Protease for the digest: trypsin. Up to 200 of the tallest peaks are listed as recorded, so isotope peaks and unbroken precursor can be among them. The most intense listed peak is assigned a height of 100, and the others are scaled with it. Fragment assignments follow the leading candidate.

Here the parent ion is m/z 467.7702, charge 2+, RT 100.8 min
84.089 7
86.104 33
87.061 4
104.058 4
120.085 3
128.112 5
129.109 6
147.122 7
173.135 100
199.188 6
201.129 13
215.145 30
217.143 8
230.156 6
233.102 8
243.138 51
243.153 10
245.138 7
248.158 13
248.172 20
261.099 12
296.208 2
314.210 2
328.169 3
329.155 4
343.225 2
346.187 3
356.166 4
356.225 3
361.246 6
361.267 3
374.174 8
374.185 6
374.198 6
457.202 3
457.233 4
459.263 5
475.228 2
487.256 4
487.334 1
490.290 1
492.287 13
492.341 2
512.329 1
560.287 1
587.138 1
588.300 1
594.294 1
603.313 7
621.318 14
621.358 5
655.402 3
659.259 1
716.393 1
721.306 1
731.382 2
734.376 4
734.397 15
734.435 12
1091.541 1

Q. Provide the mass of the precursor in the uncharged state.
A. M = (m/z − 1.00728) × 2 = 933.526 Da.

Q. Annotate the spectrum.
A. y2+ +TK = 248.158; y3+ +I = 361.246; y4+ +M = 492.287; y5+ +E = 621.318; y6+ +L = 734.397; b2+ +SL = 201.129; b3+ +L = 314.210; y2-H2O+ = 230.156; y3-H2O+ = 343.225; y5-H2O+ = 603.313; y6-H2O+ = 716.393; b3-H2O+ = 296.208; a2+ = 173.135; prec-NH3++ = 459.263; int LEM-H2O = 356.166; int LLE = 356.225; int LEM = 374.174; int EMIT = 475.228; int LLEM = 487.256

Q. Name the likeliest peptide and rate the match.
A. SLLEMITK
ID confidence: 99%
Lower-ranked matches: none

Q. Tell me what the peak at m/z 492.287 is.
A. Ion y4+ is the peak at m/z 492.287: the last 4 residues (MITK), charge 1+.

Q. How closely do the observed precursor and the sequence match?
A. The error is +5.7 ppm relative to the theoretical m/z of 467.7675.

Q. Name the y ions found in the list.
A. y2, y3, y4, y5 and y6.